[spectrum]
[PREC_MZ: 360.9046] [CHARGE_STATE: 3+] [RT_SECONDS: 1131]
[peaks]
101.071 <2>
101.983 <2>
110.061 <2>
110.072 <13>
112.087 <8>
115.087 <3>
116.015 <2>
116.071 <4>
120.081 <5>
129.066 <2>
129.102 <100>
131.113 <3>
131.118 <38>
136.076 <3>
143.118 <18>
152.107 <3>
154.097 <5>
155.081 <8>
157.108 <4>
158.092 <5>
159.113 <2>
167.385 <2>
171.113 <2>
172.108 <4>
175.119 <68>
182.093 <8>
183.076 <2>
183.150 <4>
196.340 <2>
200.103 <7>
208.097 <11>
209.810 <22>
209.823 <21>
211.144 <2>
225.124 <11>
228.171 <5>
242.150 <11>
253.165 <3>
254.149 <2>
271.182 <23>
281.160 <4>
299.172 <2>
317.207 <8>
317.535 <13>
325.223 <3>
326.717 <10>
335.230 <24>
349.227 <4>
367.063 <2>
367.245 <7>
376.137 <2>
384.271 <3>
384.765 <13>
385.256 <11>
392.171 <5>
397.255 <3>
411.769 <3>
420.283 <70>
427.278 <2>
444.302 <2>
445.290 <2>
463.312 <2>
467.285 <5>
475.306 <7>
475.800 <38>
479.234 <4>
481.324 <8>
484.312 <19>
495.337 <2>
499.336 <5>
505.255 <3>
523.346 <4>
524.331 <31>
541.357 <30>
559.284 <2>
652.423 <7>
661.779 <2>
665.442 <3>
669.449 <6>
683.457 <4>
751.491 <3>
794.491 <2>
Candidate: LQAVKPLRR (prob. 0.99)
Modifications: none | Formula: C48H89N17O11 | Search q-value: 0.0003 | Measured neutral mass: 1079.692 Da | Order not fixed by the main ion series: L7-R8
Labelled peaks:
Q immonium	101.071
R-NH3 immonium	112.087
internal AV-CO	143.118
y1-H2O	157.108
y1-NH3	158.092
internal AV	171.113
internal QA-CO	172.108
y1	175.119
internal PL-CO	183.150
internal QA	200.103
internal PL	211.144
b2-NH3	225.124
internal VK	228.171
b2	242.150
y4++	271.182
internal QAV	299.172
internal VKP	325.223
y5-NH3++	326.717
y5++	335.230
internal PLR	367.245
y6++	384.765
y7-NH3++	411.769
y7++	420.283
y3-NH3	427.278
y3	444.302
b8-NH3++	445.290
y8-NH3++	475.800
y8++	484.312
internal KPLR	495.337
y4-H2O	523.346
y4-NH3	524.331
y4	541.357
y5-NH3	652.423
y5	669.449
y6-NH3	751.491

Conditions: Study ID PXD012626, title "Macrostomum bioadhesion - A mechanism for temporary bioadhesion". The sample under study is from Macrostomum lignano. Sample details: strain: DV1. Digestion protease: trypsin. Instrument used: Q Exactive. Fragmentation used: HCD.